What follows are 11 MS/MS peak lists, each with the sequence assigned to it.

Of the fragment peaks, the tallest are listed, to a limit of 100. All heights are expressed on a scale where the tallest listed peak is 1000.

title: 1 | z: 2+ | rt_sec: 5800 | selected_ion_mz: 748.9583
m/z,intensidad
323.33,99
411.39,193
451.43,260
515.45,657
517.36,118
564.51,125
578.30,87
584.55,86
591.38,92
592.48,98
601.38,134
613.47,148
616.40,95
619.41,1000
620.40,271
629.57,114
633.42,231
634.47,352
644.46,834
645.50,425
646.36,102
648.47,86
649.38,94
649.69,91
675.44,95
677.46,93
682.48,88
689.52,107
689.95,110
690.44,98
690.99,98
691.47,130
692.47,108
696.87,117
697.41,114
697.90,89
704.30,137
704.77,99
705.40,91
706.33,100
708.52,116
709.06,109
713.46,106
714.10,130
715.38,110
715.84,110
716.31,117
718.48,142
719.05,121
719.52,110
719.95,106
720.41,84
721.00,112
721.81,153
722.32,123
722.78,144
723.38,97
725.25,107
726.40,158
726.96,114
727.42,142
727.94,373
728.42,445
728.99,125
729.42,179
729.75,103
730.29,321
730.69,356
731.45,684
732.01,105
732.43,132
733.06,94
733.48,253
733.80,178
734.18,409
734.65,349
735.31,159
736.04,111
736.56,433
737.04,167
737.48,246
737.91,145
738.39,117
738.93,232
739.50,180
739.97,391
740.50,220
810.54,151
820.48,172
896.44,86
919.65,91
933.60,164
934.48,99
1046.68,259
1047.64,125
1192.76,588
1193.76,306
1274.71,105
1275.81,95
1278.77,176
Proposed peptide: (itraq8)-GSELELLK(itraq8) - 0.90
Monoisotopic mass: 1495.9071 Da | Matched intensity: 11% | From protein: E3 ubiquitin-protein ligase TRIM21 (Trim21, D4ACF2) | Order not shown by the fragments: G1-E3
Annotation: 739.97 = precursor-H2O 2+ | 451.43 = y1 | 1046.68 = b7 | 820.48 = b5 | 933.60 = b6 | 691.47 = b4 | 564.51 = y2 | 1047.64 = b7 13C | 934.48 = b6 13C | 677.46 = y3 | 919.65 = y5 | 578.30 = b3

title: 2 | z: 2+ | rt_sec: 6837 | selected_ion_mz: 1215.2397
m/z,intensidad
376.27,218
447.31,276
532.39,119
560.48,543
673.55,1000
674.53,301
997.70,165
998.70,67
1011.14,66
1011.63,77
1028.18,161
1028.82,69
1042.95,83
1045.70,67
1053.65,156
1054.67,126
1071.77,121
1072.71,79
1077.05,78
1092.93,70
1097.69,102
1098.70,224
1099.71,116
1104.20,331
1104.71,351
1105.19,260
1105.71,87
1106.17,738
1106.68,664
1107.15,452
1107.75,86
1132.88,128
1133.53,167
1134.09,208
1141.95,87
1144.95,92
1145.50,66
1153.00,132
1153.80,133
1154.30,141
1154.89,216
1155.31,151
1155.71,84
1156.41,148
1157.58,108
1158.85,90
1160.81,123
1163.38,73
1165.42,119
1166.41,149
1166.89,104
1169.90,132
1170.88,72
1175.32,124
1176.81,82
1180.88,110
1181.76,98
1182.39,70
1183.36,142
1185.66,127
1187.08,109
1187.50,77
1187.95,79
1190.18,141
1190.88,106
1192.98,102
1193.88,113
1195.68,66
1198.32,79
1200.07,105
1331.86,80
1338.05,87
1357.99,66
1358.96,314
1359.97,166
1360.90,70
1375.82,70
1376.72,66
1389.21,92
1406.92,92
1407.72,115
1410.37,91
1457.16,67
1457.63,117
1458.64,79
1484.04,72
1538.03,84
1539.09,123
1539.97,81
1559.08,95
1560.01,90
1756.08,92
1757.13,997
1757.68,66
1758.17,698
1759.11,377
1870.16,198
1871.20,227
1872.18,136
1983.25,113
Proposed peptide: (itraq8)-AAILPTSIFLTNK(itraq8)K(itraq8) - 0.99
Monoisotopic mass: 2428.5185 Da | Matched intensity: 35% | Order not shown by the fragments: P5-T6, S7-I8, F9-L10, N12-K14
Annotation: 673.55 = b4 | 1757.13 = y10 | 560.48 = b3 | 1358.96 = y6 | 674.53 = b4 13C | 447.31 = b2 | 1871.20 = y11 13C | 1098.70 = y4 | 376.27 = b1 | 1870.16 = y11 | 1359.97 = y6 13C | 997.70 = y3 | 1053.65 = b8-H2O | 1054.67 = b8-H2O 13C | 1071.77 = b8 | 532.39 = a3 | 1099.71 = y4 13C | 1983.25 = y12 | 1193.88 = y5-H2O | 1559.08 = y8 | 1560.01 = y8 13C | 1331.86 = b10 | 1072.71 = b8 13C | 998.70 = y3 13C

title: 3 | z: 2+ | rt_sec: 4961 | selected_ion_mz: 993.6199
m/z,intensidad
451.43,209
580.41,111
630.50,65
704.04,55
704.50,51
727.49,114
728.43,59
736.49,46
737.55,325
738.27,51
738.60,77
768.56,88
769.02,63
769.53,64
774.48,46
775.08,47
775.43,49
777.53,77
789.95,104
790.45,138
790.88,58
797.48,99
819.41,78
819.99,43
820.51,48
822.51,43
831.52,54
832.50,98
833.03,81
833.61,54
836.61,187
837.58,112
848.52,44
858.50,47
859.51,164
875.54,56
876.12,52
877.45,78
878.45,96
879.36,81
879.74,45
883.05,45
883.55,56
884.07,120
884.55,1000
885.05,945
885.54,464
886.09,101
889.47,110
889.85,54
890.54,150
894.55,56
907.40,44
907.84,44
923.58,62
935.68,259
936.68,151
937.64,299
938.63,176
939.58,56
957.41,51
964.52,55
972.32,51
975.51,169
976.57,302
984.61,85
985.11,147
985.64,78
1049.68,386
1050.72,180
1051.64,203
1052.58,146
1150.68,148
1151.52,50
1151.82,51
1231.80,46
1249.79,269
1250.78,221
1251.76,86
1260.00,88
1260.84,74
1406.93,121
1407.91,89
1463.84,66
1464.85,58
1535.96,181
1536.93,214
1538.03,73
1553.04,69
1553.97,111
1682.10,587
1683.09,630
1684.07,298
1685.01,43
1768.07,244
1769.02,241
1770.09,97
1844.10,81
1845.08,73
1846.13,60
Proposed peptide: (itraq8)-K(itraq8)VVNPLFEK(itraq8) - 0.99
Monoisotopic mass: 1985.2442 Da | Matched intensity: 33% | Order not shown by the fragments: P5-L6
Annotation: 1049.68 = b4 | 737.55 = b1 | 937.64 = y5 | 1249.79 = y8 | 935.68 = b3 | 1250.78 = y8 13C | 1536.93 = b8 13C | 451.43 = y1 | 1051.64 = y6 | 836.61 = b2 | 1535.96 = b8 | 1050.72 = b4 13C | 938.63 = y5 13C | 936.68 = b3 13C | 1150.68 = y7 | 1052.58 = y6 13C | 1406.93 = b7 | 727.49 = y3 | 837.58 = b2 13C | 580.41 = y2 | 1407.91 = b7 13C | 768.56 = b8 2+ | 1260.00 = b6 | 984.61 = precursor-H2O 2+ | 1260.84 = b6 13C | 728.43 = y3 13C | 1151.52 = y7 13C | 1231.80 = y8-H2O | 822.51 = y4-H2O

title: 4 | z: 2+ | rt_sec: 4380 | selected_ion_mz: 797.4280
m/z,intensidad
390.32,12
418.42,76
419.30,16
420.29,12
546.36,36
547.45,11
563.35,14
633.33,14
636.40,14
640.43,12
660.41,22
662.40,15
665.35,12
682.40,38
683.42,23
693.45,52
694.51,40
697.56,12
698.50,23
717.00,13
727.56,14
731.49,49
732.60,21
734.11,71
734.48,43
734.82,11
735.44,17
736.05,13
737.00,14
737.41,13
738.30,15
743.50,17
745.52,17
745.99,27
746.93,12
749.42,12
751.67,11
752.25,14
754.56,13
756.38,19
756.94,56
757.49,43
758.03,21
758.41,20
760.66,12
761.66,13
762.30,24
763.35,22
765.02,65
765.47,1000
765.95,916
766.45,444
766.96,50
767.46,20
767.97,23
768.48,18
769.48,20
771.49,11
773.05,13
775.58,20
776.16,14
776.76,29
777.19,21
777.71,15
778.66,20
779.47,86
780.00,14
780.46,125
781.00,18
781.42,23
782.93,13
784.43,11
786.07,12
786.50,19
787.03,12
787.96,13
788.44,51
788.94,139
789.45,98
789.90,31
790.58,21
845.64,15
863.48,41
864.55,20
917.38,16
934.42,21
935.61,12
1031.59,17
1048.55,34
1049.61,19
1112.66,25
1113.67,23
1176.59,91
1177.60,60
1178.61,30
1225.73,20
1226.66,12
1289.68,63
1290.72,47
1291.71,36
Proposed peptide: (itraq8)-IQNAGGSVM(ox)IQR - 0.90
Monoisotopic mass: 1592.8611 Da | Matched intensity: 10% | Order not shown by the fragments: G5-M9, Q11-R12
Annotation: 1176.59 = y11 | 418.42 = b1 | 1177.60 = y11 13C | 863.48 = y8 | 1291.71 = b10 | 546.36 = b2 | 1048.55 = y10 | 1178.61 = b9 | 660.41 = b3 | 934.42 = y9 | 864.55 = y8 13C | 1049.61 = y10 13C | 419.30 = b1 13C | 935.61 = y9 13C | 547.45 = b2 13C

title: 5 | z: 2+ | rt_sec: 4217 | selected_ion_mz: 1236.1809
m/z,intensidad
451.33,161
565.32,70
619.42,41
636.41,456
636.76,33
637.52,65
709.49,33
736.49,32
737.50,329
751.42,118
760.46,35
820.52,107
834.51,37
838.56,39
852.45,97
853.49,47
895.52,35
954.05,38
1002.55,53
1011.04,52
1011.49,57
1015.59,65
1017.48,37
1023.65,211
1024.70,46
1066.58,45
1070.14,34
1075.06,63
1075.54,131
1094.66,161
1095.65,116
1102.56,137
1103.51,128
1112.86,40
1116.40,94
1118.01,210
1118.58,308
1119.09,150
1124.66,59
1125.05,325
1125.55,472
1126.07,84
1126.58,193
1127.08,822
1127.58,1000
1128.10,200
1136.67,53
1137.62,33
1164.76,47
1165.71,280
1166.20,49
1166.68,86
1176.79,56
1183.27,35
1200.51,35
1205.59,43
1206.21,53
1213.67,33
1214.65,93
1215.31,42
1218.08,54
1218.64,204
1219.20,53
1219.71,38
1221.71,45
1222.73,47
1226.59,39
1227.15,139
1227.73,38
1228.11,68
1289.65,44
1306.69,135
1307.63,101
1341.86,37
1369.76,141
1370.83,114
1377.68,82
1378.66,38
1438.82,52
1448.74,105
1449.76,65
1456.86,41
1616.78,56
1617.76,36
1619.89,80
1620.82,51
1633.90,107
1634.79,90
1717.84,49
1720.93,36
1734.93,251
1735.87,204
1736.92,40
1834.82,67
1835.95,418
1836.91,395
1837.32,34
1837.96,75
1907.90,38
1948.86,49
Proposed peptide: (itraq8)-K(itraq8)TGQAAGFSYTDANK(itraq8) - 0.99
Monoisotopic mass: 2470.3584 Da | Matched intensity: 47% | Order not shown by the fragments: none
Annotation: 636.41 = y3 | 1835.95 = b12 | 1836.91 = b12 13C | 737.50 = b1 | 1165.71 = b6 | 1734.93 = y14 | 1023.65 = b4 | 1735.87 = y14 13C | 1094.66 = b5 | 451.33 = y1 | 1369.76 = b8 | 1227.15 = precursor-H2O 2+ | 1102.56 = y7 | 1306.69 = y9 | 751.42 = y4 | 1095.65 = b5 13C | 1370.83 = b8 13C | 1633.90 = y13 | 820.52 = b2-H2O | 1448.74 = y11 | 1307.63 = y9 13C | 852.45 = y5 | 1634.79 = y13 13C | 1377.68 = y10 | 1619.89 = b10 | 565.32 = y2 | 1015.59 = y6 | 1449.76 = y11 13C | 1616.78 = y13-NH3 | 1438.82 = b9-H2O | 1620.82 = b10 13C | 1717.84 = y14-NH3 | 1222.73 = b7 | 853.49 = y5 13C | 1024.70 = b4 13C | 1289.65 = y9-NH3 | 619.42 = y3-NH3 | 1456.86 = b9 | 838.56 = b2 | 1378.66 = y10 13C | 834.51 = y5-H2O | 1341.86 = a8 | 1617.76 = y13-NH3 13C | 1720.93 = b11 | 895.52 = b3 | 709.49 = a1

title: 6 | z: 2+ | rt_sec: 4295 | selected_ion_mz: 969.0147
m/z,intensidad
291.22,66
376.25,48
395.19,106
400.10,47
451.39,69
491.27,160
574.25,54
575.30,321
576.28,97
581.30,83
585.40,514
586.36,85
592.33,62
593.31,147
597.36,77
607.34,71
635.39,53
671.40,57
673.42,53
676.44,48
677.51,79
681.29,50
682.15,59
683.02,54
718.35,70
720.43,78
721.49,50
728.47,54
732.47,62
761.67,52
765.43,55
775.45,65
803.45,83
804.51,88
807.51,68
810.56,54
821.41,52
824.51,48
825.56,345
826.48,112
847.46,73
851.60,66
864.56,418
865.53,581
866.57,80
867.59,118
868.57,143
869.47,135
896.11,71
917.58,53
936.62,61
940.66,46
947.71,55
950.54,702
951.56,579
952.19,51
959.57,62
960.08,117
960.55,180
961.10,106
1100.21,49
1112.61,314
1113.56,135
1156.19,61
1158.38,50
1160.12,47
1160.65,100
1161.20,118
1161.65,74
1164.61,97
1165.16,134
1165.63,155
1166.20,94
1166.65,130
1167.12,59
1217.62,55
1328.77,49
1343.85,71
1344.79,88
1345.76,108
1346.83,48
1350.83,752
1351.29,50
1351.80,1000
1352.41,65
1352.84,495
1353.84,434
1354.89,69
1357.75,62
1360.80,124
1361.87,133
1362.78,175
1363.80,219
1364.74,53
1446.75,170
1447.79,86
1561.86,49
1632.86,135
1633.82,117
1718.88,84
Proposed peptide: (itraq8)-ADTQTYQPYNK(itraq8) - 0.90
Monoisotopic mass: 1936.0152 Da | Matched intensity: 19% | From protein: Enhancer of rudimentary homolog (Erh, A0A8I6GLN9) | Order not shown by the fragments: Y6-Q7, Y9-N10
Annotation: 825.56 = y4 | 1112.61 = b7 | 1446.75 = y9 | 491.27 = b2 | 1113.56 = b7 13C | 960.08 = precursor-H2O 2+ | 826.48 = y4 13C | 1345.76 = y8 | 1344.79 = a9 | 804.51 = b5-NH3 | 1447.79 = y9 13C | 803.45 = b5-H2O | 720.43 = b4 | 451.39 = y1 | 807.51 = y4-H2O | 592.33 = b3 | 936.62 = y5-NH3 | 1217.62 = y7 | 728.47 = y3 | 574.25 = b3-H2O | 673.42 = y8 2+ | 821.41 = b5 | 1561.86 = y10 | 1328.77 = y8-NH3 | 376.25 = b1 | 1346.83 = y8 13C

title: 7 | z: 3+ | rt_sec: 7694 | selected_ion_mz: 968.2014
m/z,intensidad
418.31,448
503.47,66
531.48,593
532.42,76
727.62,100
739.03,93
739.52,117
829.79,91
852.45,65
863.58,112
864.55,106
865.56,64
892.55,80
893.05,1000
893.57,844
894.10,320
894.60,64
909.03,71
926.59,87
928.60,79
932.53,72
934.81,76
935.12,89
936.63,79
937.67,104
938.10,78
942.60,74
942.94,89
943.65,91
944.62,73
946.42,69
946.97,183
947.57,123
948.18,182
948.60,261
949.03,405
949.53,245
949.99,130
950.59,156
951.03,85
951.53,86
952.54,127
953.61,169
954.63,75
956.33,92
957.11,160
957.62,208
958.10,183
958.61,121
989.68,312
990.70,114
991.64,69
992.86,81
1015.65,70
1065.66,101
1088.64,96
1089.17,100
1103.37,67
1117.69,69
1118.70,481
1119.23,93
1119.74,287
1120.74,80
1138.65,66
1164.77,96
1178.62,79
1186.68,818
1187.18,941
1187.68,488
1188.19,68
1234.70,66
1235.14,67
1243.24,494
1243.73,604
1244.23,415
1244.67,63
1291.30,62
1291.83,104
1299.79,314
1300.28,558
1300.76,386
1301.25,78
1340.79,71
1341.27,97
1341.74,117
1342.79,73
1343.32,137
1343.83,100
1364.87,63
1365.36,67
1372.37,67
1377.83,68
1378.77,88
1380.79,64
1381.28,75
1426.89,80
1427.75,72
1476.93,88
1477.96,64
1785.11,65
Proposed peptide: (itraq8)-ILPVFDEPPNPTNVEESLK(itraq8)R - 0.99
Monoisotopic mass: 2901.6061 Da | Matched intensity: 33% | From protein: Tropomodulin 3 (Tmod3, F7F0R0) | Order not shown by the fragments: P3-V4, F5-D6, P8-N10, P11-N13, E16-K19
Annotation: 893.05 = y13 2+ | 1186.68 = y18 2+ | 531.48 = b2 | 1243.24 = y19 2+ | 1118.70 = b7 | 418.31 = b1 | 989.68 = b6 | 948.60 = y14-H2O 2+ | 957.62 = y14 2+ | 990.70 = b6 13C | 1065.66 = y6 | 727.62 = b4 | 1088.64 = y16 2+ | 1164.77 = y7 | 739.03 = y10 2+ | 1476.93 = y10 | 1426.89 = b10 | 936.63 = y5 | 532.42 = b2 13C | 1427.75 = b10 13C | 503.47 = a2 | 1785.11 = y13 | 1477.96 = y10 13C | 1364.87 = b19 2+

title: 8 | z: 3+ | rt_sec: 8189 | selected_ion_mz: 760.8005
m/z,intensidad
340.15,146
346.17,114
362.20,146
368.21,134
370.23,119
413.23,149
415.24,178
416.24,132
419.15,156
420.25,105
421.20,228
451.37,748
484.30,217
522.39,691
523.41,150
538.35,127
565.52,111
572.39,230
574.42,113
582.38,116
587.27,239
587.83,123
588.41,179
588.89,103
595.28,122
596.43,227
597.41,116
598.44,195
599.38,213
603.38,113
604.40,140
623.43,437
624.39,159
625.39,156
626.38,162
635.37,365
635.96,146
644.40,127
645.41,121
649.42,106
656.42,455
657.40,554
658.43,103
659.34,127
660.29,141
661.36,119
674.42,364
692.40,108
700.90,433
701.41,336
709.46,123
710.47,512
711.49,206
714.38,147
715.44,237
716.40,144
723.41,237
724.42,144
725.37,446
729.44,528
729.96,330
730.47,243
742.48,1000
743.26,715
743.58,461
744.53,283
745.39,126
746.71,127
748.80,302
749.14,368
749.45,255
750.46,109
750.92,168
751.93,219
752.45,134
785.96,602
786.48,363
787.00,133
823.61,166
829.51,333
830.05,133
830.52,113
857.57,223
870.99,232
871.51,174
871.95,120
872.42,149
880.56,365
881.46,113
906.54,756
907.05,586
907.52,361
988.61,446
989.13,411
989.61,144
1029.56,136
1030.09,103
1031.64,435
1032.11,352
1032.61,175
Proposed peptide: (itraq8)-GLVAVITGGASGLGLSTAK(itraq8) - 0.90
Monoisotopic mass: 2279.3674 Da | Matched intensity: 25% | From protein: 3-hydroxyacyl-CoA dehydrogenase type-2 (Hsd17b10, O70351) | Order not shown by the fragments: L2-V3, A4-I6, T7-A10, S11-G12
Annotation: 451.37 = y1 | 522.39 = y2 | 785.96 = b15 2+ | 729.44 = b14 2+ | 710.47 = y4 | 623.43 = y3 | 700.90 = b13 2+ | 880.56 = y6 | 829.51 = b16 2+ | 572.39 = b10 2+ | 857.57 = b6 | 711.49 = y4 13C | 823.61 = y5 | 624.39 = y3 13C | 523.41 = y2 13C | 362.20 = b1 | 644.40 = b12 2+ | 881.46 = y6 13C | 574.42 = b3

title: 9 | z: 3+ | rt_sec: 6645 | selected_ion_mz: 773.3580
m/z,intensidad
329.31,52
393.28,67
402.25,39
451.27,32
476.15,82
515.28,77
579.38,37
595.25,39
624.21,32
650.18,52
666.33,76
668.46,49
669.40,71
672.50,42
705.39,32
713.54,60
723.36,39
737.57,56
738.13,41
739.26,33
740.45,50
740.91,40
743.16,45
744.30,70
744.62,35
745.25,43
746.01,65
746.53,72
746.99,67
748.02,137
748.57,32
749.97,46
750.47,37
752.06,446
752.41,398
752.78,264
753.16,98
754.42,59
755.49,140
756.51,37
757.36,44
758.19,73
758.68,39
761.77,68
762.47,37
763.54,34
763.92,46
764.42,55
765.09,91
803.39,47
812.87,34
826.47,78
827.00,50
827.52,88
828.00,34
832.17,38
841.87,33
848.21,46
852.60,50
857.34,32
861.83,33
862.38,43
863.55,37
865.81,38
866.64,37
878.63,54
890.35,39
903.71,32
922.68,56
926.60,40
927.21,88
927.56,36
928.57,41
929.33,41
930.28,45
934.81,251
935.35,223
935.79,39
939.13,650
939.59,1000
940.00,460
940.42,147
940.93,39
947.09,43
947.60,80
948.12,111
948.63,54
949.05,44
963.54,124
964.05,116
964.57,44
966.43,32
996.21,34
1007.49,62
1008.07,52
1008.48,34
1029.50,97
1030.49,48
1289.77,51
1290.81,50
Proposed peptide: (itraq8)-GFGFITFTNPEHASDAM(ox)R - 0.90
Monoisotopic mass: 2317.1104 Da | Matched intensity: 8% | From protein: RNA binding motif protein 3 (Rbm3, A0A8I5ZVH4) | Order not shown by the fragments: G1-F4, T6-N9, P10-H12, S14-D15, A16-R18
Annotation: 963.54 = b15 2+ | 1029.50 = y9 | 826.47 = b5 | 666.33 = y6 | 393.28 = y3 | 713.54 = b4 | 1289.77 = b9 | 1290.81 = b9 13C | 1030.49 = y9 13C | 595.25 = y5

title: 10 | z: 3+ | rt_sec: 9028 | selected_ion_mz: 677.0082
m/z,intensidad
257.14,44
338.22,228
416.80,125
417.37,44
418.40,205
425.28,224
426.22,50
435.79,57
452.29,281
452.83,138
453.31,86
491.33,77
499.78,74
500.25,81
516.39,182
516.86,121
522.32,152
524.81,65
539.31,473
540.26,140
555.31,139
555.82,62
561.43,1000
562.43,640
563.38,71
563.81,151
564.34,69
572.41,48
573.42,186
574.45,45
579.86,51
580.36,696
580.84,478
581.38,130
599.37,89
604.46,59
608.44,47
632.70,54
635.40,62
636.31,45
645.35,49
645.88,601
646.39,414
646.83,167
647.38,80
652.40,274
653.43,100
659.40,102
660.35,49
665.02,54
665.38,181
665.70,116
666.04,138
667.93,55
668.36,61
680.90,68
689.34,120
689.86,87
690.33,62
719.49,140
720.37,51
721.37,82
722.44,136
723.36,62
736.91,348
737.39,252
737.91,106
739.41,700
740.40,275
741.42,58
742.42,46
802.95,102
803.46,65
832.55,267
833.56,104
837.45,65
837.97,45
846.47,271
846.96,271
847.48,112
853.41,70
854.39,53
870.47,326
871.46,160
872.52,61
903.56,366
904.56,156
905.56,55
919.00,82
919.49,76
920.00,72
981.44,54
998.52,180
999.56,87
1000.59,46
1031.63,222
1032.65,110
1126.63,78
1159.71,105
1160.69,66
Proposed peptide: (itraq8)-IWDLAQQMSLNSYR - 0.99
Monoisotopic mass: 2028.0406 Da | Matched intensity: 53% | From protein: Methylosome protein WDR77 (Wdr77, Q4QR85) | Order not shown by the fragments: Y13-R14
Annotation: 739.41 = y6 | 580.36 = b7 2+ | 645.88 = b8 2+ | 539.31 = y4 | 903.56 = b5 | 736.91 = b10-H2O 2+ | 870.47 = y7 | 740.40 = y6 13C | 652.40 = y5 | 846.47 = b12 2+ | 832.55 = b4 | 338.22 = y2 | 425.28 = y3 | 1031.63 = b6 | 418.40 = b1 | 998.52 = y8 | 871.46 = y7 13C | 904.56 = b5 13C | 522.32 = y4-NH3 | 563.81 = y9 2+ | 719.49 = b3 | 540.26 = y4 13C | 722.44 = y6-NH3 | 689.34 = b9 2+ | 1032.65 = b6 13C | 1159.71 = b7 | 833.56 = b4 13C | 802.95 = b11 2+ | 653.43 = y5 13C | 599.37 = y10 2+ | 999.56 = y8 13C | 919.00 = b13-H2O 2+ | 721.37 = y6-H2O | 1126.63 = y9 | 499.78 = y8 2+ | 853.41 = y7-NH3 | 1160.69 = b7 13C | 723.36 = y6-NH3 13C | 635.40 = y5-NH3 | 604.46 = b2 | 435.79 = y7 2+ | 981.44 = y8-NH3 | 720.37 = b3 13C | 426.22 = y3 13C

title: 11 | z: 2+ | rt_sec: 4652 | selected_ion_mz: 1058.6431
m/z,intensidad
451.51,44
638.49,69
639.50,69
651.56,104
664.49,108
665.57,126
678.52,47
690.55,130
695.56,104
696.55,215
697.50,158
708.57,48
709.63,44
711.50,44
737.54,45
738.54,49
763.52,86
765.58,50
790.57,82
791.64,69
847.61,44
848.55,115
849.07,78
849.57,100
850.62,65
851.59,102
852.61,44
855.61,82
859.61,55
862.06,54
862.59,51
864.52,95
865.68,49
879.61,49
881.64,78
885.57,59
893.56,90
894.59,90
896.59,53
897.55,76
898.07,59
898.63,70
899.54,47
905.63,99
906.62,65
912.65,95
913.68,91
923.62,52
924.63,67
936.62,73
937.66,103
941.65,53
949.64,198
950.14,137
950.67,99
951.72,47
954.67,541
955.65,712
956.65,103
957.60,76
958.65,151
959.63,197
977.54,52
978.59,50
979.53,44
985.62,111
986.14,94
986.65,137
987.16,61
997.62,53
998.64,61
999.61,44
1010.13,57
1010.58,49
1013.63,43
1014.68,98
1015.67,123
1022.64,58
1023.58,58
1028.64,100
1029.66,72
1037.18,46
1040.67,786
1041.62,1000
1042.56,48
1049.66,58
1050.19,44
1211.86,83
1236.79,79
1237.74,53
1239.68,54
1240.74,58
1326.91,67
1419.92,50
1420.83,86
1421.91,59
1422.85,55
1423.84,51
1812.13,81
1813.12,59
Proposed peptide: (itraq8)-VLSADDK(itraq8)TNIK(itraq8) - 0.90
Monoisotopic mass: 2115.2667 Da | Matched intensity: 6% | Order not shown by the fragments: V1-D5, K7-T8, N9-I10
Annotation: 905.63 = b6 | 1420.83 = b8-H2O | 1211.86 = y5 | 790.57 = b5 | 1326.91 = y6 | 906.62 = b6 13C | 1049.66 = precursor-H2O 2+ | 678.52 = y3 | 451.51 = y1

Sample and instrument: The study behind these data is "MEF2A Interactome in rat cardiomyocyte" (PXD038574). The biological source of the sample is Rattus norvegicus. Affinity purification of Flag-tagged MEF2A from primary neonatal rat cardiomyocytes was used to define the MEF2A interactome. Recorded for this sample: strain: Sprague Dawley; material: primary neonatal cardiomyocytes; treatment: anti-Flag immunoprecipitation; medium: DMEM/F12 with 10% fetal bovine serum; mixed conditions: 3 Flag-MEF2A transfected and 3 non-transfected control IPs. The digest was prepared with trypsin. The peptide ions were fragmented by CID; the mass spectrometer was Orbitrap Fusion. Low-resolution MS/MS; allow 0.5 m/z on fragment masses.